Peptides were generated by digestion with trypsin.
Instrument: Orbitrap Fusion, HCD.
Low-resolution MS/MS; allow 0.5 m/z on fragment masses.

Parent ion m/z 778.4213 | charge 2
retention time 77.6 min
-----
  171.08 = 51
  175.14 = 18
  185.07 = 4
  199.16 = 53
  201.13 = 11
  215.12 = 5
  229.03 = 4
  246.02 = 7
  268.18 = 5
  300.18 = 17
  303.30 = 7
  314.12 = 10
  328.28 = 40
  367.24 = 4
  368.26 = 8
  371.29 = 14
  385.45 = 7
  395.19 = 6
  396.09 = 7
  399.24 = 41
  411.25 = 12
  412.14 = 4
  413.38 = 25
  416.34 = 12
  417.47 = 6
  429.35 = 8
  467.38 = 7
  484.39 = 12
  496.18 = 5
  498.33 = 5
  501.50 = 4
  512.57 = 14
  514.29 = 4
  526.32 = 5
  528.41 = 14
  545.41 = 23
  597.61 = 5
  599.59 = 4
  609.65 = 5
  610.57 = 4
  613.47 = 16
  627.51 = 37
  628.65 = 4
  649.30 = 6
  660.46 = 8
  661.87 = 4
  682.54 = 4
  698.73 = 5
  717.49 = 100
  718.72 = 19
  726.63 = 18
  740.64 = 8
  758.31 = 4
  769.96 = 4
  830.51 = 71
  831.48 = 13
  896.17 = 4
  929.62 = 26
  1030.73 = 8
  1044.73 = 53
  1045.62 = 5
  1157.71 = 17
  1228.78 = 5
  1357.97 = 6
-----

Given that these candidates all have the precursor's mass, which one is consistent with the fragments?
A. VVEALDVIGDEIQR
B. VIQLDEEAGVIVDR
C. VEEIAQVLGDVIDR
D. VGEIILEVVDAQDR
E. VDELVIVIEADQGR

The answer is A. b and y ions with a match: 19 for A, 3 for B, 3 for C, 5 for D and 3 for E.

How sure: near certain, 99%
Peaks accounted for: {"a2": 171.08, "y1": 175.14, "b2": 199.16, "a3": 300.18, "y2": 303.30, "b3": 328.28, "a4": 371.29, "b4": 399.24, "y3": 416.34, "a5": 484.39, "b5": 512.57, "y4-NH3": 528.41, "y4": 545.41, "a6": 599.59, "b6": 627.51, "b6 13C": 628.65, "y5": 660.46, "y6": 717.49, "b7": 726.63, "y7": 830.51, "y7 13C": 831.48, "y8": 929.62, "y9": 1044.73, "y9 13C": 1045.62, "y10": 1157.71, "y11": 1228.78, "y12": 1357.97}